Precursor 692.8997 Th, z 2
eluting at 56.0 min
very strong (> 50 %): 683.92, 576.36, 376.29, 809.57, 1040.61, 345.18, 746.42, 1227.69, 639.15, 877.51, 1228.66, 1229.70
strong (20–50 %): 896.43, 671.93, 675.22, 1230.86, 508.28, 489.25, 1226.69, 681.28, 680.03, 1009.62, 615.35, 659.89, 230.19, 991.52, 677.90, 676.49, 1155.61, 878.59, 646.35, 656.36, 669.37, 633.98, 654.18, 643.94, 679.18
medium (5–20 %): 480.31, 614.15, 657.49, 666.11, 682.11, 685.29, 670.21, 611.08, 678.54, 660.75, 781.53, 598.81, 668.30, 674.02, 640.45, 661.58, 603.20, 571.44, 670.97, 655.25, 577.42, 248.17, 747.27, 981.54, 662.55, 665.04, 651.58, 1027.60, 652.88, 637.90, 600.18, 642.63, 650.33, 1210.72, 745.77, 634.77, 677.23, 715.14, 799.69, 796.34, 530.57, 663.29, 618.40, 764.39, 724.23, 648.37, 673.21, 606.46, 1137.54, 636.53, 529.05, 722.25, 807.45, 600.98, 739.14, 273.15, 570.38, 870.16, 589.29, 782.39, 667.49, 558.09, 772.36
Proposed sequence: [TMT6plex]-DYMK[Acetyl]SIK[TMT6plex] - 0.99
Molecular formula: C57[13C]8H107N11[15N]2O17S
Theoretical neutral mass: 1383.7838 Da
Precursor mass error: +0.8 ppm
Share of listed intensity explained: 38%
Bonds covered: 6 of 6
Measured neutral mass: 1383.785 Da
Matched peaks: p-H2O 2+ 683.92; y3 576.36; y1 376.29; y6 1040.61; b1 345.18; y4 746.42; b3 639.15; y5 877.51; b5 896.43; b2 508.28; y2 489.25; b6 1009.62; b6-H2O 991.52; y5 13C 878.59; a2 480.31; y3 13C 577.42; y4 13C 747.27; a6 981.54

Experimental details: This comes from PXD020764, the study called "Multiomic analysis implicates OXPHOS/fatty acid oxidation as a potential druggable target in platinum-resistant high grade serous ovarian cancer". The material is from Homo sapiens. Recorded for this sample: material: cells; health: high grade serous ovarian cancer; extract: acetyl-lysine peptide enrichment (acetylome); multiplexed conditions: cell line pairs (platinum-sensitive and resistant), carboplatin 8 h, 24 h or vehicle, plus bridge channel. Digestion was done with trypsin. The instrument was Orbitrap Fusion, and the fragmentation method was CID. Fragments were measured at unit resolution, so match them within 0.5 m/z.